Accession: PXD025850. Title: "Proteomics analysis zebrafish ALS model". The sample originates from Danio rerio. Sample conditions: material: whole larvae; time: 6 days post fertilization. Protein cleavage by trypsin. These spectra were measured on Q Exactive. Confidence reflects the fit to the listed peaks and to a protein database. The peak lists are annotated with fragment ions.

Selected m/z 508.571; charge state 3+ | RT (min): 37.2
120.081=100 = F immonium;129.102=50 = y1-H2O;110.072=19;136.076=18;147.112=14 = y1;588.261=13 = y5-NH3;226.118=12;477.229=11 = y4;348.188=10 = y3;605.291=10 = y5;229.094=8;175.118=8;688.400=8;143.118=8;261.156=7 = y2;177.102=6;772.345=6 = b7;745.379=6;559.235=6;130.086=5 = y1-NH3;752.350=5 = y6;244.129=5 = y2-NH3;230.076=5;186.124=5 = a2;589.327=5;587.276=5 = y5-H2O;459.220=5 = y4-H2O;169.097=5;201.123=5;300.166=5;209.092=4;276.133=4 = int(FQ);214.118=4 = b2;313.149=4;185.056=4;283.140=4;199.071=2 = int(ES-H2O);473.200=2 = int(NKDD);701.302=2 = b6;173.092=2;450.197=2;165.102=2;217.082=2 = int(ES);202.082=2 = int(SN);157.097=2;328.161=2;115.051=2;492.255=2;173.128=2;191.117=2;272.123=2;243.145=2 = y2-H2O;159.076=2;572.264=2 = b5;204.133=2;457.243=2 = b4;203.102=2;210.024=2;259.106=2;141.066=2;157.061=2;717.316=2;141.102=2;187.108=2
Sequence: VNKDDEAFQESNK [confident, 99%]
Chemical formula: C63H98N18O26
Monoisotopic mass: 1522.6900 Da
Explained intensity: 61%
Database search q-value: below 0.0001
Protein's organism: Danio rerio
Observed mass: 1522.691 Da
Stretches of unproven order: V1-N2, K3-D4